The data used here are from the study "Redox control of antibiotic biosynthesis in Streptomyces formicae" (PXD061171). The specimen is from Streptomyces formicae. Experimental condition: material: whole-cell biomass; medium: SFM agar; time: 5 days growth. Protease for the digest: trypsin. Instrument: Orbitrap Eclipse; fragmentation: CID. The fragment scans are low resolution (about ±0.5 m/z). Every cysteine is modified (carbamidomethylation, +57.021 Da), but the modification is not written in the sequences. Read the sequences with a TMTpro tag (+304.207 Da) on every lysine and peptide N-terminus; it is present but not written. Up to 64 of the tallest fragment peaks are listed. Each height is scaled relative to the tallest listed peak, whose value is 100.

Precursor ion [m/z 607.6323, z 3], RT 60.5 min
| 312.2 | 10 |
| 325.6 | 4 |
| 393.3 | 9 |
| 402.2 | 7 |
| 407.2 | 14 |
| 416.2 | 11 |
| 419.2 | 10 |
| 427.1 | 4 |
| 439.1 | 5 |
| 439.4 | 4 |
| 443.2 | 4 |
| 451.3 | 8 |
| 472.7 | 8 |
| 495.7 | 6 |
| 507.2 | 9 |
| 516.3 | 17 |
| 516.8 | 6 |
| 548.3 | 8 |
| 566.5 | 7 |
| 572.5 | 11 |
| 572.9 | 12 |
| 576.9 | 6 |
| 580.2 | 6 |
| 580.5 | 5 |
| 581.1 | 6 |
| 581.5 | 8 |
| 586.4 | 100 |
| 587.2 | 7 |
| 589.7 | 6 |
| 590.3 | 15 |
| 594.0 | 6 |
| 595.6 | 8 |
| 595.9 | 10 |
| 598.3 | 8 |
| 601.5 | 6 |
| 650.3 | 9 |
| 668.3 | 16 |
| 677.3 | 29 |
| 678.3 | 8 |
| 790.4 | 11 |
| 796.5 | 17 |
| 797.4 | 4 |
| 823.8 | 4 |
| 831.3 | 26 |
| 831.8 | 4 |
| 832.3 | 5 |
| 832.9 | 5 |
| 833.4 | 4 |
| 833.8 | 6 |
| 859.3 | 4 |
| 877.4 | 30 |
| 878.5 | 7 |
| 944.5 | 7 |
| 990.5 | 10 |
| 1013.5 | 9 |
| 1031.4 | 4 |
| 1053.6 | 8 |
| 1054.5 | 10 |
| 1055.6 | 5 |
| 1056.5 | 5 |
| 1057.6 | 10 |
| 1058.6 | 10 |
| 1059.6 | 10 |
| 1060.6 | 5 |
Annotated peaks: 312.2 [y2]; 427.1 [y3]; 590.3 [y4]; 677.3 [y5]; 790.4 [y6]; 877.4 [y7]; 439.4 [y7²⁺]; 990.5 [y8]; 495.7 [y8²⁺]; 419.2 [y10³⁺]; 668.3 [b3]; 831.3 [b4]; 416.2 [b4²⁺]; 944.5 [b5]; 1031.4 [b6]; 516.3 [b6²⁺]; 572.9 [b7²⁺]; 823.8 [b11²⁺]; 650.3 [b3-H2O]; 1013.5 [b6-H2O]; 678.3 [y5+i]; 878.5 [y7+i]
Potential peptides:
* DM[+15.9949]TYLSLSYDHR: almost certain
Mods: oxidation on M2 | Monoisotopic mass: 1819.8735 Da | Backbone bonds with an ion: 10 of 11 | Source protein: Dihydrolipoamide acetyltransferase component of pyruvate dehydrogenase complex (KY5_2166, A0A291Q6W9) | Location: 550-561 | Organism: Streptomyces formicae | Precursor neutral mass: 1819.875 Da | Residues the ladder does not order: D1-M2